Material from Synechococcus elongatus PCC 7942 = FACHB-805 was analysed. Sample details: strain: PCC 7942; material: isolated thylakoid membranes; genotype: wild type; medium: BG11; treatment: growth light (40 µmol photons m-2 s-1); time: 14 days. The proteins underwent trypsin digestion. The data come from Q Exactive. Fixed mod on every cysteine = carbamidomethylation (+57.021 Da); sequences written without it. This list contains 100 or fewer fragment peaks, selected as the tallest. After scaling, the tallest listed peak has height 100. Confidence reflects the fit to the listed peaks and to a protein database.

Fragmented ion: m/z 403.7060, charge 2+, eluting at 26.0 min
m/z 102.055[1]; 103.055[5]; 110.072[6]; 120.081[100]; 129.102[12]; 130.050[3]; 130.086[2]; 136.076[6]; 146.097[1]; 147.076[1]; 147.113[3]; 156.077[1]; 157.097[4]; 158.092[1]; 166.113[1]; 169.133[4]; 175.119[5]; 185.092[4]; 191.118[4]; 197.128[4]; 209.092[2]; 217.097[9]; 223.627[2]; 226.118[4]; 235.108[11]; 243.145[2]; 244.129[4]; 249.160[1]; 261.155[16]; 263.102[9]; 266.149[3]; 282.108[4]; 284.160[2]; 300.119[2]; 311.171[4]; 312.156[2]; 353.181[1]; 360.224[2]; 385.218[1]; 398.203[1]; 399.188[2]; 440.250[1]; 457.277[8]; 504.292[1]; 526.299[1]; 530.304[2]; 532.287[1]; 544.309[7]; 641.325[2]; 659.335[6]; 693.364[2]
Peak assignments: 147.113 y1, 261.155 y2, 360.224 y3, 457.277 y4, 544.309 y5, 659.335 y6, 263.102 b2, 129.102 y1-H2O, 130.086 y1-NH3, 243.145 y2-H2O, 244.129 y2-NH3, 440.250 y4-NH3, 526.299 y5-H2O, 641.325 y6-H2O, 235.108 a2, 157.097 internal SP-CO, 169.133 internal PV-CO, 185.092 internal SP, 197.128 internal PV, 266.149 internal SPV-H2O, 282.108 internal DSP-H2O, 284.160 internal SPV, 300.119 internal DSP, 311.171 internal PVN, 398.203 internal SPVN, 399.188 internal DSPV, 120.081 imm(F)
Candidate: FDSPVNK (99%)
Modifications: none
Monoisotopic mass: 805.3970 Da
Mass error: +0.5 ppm
Share of listed intensity explained: 77%
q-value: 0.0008
From protein: Branched-chain amino-acid ABC transport system periplasmic binding protein (SEA0029, Q935X0)
Location: 292-298
Taxon: Synechococcus elongatus
Termini: one end was not made by the enzyme